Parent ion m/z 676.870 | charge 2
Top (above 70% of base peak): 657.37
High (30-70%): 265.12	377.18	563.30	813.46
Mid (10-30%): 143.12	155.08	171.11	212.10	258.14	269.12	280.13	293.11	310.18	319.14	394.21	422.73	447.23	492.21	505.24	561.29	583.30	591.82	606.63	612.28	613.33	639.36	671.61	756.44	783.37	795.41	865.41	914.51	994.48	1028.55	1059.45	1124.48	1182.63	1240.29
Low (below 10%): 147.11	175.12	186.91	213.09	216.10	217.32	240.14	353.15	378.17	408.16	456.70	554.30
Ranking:
1) GLGPNTGVPLHYK (confidence 0.99)
Modified residues: none; Elemental formula: C62H97N17O17; Monoisotopic mass: 1351.7248 Da; Share of listed intensity explained: 53%; Backbone bonds with an ion: 10 of 12; Measured neutral mass: 1351.725 Da
Explained peaks: 143.12 a2, 147.11 y1, 155.08 GP internal, 171.11 b2, 212.10 PN internal, 216.10 NT internal, 240.14 TGV-H2O internal, 258.14 TGV internal, 269.12 GPN internal, 310.18 y2, 447.23 y3, 554.30 y10-H2O^2, 563.30 y10^2, 583.30 y11-NH3^2, 591.82 y11^2, 639.36 y12-H2O^2, 657.37 y5, 756.44 y6, 813.46 y7, 914.51 y8, 1028.55 y9, 1182.63 y11

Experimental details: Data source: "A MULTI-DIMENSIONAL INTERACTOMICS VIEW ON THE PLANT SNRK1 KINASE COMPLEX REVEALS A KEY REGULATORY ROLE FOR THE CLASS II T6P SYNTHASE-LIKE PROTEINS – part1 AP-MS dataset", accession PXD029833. Species sampled: Arabidopsis thaliana. Proteins were subjected to digestion with trypsin.